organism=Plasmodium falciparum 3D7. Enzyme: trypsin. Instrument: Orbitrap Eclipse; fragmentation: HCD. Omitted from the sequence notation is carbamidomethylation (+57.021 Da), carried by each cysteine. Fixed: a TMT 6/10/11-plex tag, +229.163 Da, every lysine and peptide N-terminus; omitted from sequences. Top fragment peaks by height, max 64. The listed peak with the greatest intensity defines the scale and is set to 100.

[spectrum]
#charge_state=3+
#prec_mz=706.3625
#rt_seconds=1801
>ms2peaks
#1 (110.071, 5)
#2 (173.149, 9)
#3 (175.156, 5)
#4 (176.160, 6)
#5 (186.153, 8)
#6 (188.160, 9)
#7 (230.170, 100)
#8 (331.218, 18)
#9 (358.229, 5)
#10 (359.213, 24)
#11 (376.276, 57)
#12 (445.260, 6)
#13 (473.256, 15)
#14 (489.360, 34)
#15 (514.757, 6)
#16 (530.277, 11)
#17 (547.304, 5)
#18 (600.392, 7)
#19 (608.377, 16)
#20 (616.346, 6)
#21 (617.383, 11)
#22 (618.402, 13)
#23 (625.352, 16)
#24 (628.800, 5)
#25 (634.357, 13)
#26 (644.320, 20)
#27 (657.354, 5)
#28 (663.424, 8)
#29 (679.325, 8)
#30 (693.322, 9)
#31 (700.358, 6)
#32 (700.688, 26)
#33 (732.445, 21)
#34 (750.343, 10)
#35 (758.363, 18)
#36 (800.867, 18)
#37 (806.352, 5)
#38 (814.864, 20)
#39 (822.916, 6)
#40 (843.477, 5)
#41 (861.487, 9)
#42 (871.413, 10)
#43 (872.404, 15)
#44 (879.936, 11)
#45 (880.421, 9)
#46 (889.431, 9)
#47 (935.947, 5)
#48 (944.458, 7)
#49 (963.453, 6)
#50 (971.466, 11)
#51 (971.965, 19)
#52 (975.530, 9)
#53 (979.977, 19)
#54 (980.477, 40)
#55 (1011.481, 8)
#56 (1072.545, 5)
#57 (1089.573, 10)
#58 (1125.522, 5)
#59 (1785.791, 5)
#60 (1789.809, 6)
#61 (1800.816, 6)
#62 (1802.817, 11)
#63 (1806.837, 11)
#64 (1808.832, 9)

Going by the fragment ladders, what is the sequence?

The precursor ion (m/z 706.3625, charge 3+) has a neutral mass of 2116.066 Da.

y ladder (C-terminus first), start = water + proton (19.018):
y1 376.276: +357.258 = K(+229.16)
y2 489.360: +113.084 = L/I
y3 618.402: +129.042 = E
y4 732.445: +114.043 = N
y5 861.487: +129.042 = E
y6 975.530: +114.043 = N
y7 1089.573: +114.043 = N
From the final y ion to the full peptide (MH+): 1027.50 = a gap, left open

b fragments, read from the N-terminus, starting with one proton (1.007):
b1 359.213: +358.206 = E with the terminal +229.16
b2 473.256: +114.043 = N
b3 530.277: +57.021 = G
b4 644.320: +114.043 = N
b5 758.363: +114.043 = N
b6 872.404: +114.041 = N

From b 872.404, y 1089.573 and the neutral mass: 156.10 = R

Assigned peptide ENGNNNRNNENELK, theoretical mass 2116.066 Da. Caveat: nothing in these steps tells L from I.

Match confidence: 99%
Peak identities: 376.276 [y1]; 489.360 [y2]; 618.402 [y3]; 732.445 [y4]; 861.487 [y5]; 975.530 [y6]; 1089.573 [y7]; 822.916 [y12^2+]; 879.936 [y13^2+]; 359.213 [b1]; 473.256 [b2]; 530.277 [b3]; 644.320 [b4]; 758.363 [b5]; 872.404 [b6]; 514.757 [b7^2+]; 628.800 [b9^2+]; 693.322 [b10^2+]; 750.343 [b11^2+]; 814.864 [b12^2+]; 871.413 [b13^2+]; 600.392 [y3-H2O]; 843.477 [y5-H2O]; 1072.545 [y7-NH3]; 1011.481 [b7-NH3]; 1125.522 [b8-NH3]; 806.352 [b12-NH3^2+]; 331.218 [a1]; 445.260 [a2]; 700.358 [precursor-H2O^3+]; 700.688 [precursor-NH3^3+]; 230.170 [tag ion]